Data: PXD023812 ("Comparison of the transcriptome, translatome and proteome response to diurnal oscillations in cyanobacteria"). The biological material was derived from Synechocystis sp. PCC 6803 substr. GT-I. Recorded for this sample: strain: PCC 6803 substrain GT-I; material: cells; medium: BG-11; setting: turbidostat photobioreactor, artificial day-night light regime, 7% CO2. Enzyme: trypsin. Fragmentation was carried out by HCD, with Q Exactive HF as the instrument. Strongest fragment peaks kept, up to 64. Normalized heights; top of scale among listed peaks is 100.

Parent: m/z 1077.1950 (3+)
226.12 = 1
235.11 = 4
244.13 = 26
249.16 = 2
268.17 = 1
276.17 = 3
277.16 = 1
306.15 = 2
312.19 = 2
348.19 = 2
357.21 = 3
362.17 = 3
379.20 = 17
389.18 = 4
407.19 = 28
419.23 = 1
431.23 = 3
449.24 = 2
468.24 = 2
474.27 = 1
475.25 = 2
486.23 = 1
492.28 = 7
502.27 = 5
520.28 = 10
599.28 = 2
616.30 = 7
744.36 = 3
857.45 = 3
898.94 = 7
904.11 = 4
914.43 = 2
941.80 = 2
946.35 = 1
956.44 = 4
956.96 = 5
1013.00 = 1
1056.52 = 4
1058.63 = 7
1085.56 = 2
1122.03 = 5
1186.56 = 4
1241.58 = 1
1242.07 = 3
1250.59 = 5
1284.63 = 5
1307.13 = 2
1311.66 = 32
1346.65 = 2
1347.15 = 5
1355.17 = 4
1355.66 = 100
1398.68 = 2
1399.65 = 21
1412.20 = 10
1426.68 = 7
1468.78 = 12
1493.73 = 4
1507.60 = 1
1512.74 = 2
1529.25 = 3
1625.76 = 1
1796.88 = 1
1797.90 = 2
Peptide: TAAYIPIQEMSIN[+0.9840]RVDDPEEVLQPNETR
Match probability: 0.99
Alternative assignments: none
Mass error: +0.7 ppm; Intensity explained: 78%; Backbone bonds with an ion: 18 of 27; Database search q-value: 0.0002; From protein: Small ribosomal subunit protein bS1A (rps1A, P73530); Protein positions: 54-81; Observed mass: 3228.563 Da
Marked peaks: b3-H2O at 226.12 | int. AY at 235.11 | b3 at 244.13 | int. YI-CO at 249.16 | y2 at 276.17 | int. YI at 277.16 | int. AAY at 306.15 | int. AYI at 348.19 | a4 at 379.20 | b4-H2O at 389.18 | b4 at 407.19 | int. AAYI at 419.23 | int. PIQE at 468.24 | int. N[+0.9840]RVD at 486.23 | a5 at 492.28 | b5-H2O at 502.27 | b5 at 520.28 | y5-NH3 at 599.28 | y5 at 616.30 | y6 at 744.36 | y7 at 857.45 | y15^2 at 898.94 | y17^2 at 1013.00 | y18^2 at 1056.52 | y9 at 1085.56 | y19^2 at 1122.03 | y20^2 at 1186.56 | y21-H2O^2 at 1241.58 | y21-NH3^2 at 1242.07 | y21^2 at 1250.59 | y22^2 at 1307.13 | y11 at 1311.66 | y23-H2O^2 at 1346.65 | y23-H2O^2 isotope at 1347.15 | y23^2 at 1355.66 | y24^2 at 1412.20 | y12 at 1426.68 | y25^2 at 1493.73 | y26^2 at 1529.25 | y15 at 1796.88 | y15 isotope at 1797.90